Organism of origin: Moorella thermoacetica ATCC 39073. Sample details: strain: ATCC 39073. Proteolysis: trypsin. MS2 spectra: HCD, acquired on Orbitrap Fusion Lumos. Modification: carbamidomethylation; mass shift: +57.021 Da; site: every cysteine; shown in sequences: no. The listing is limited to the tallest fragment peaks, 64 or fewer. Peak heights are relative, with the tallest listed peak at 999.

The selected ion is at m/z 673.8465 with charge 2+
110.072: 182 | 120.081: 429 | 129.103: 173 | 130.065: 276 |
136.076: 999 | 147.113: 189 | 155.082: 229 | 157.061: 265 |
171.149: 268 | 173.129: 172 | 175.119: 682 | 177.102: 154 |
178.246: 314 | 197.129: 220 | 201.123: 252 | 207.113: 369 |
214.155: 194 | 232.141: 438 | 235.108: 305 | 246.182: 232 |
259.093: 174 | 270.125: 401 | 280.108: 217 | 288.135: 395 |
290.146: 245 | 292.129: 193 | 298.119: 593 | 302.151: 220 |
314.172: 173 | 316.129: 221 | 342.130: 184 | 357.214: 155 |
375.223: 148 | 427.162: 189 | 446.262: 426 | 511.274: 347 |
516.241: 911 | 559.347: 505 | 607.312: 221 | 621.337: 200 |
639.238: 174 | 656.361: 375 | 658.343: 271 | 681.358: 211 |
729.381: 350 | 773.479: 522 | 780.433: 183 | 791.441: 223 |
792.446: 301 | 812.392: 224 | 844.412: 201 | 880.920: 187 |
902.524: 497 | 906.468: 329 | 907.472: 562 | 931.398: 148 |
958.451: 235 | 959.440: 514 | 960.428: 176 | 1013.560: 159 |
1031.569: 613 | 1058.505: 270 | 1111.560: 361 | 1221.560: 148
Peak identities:
* 147.113 = y1 +K
* 246.182 = y2 +V
* 375.223 = y3 +E
* 446.262 = y4 +A
* 559.347 = y5 +L
* 773.479 = y7 +TI
* 902.524 = y8 +E
* 1031.569 = y9 +E
* 316.129 = b2 +EW
* 129.103 = y1-H2O
* 357.214 = y3-H2O
* 1013.560 = y9-H2O
* 298.119 = b2-H2O
* 427.162 = b3-H2O
* 288.135 = a2
* 314.172 = internal-LAE
Leading candidate: EWEETILAEVK
Assignment confidence: high
Other possibilities: none
Modifications: none | Chemical formula: C61H95N13O21 | Theoretical neutral mass: 1345.6765 Da | Precursor mass error: +1.4 ppm | Bond coverage: 8 of 10 | From protein: AAA+ ATPase domain-containing protein (Moth_0638, Q2RKS3) | Measured neutral mass: 1345.678 Da
Likely interfering peptide: YAGFDGIIFEGR (2+, m/z 672.83): y1 175.119, y2 232.141, b2 235.108, b3 292.129, y5 621.337, y7 791.441, y8 906.468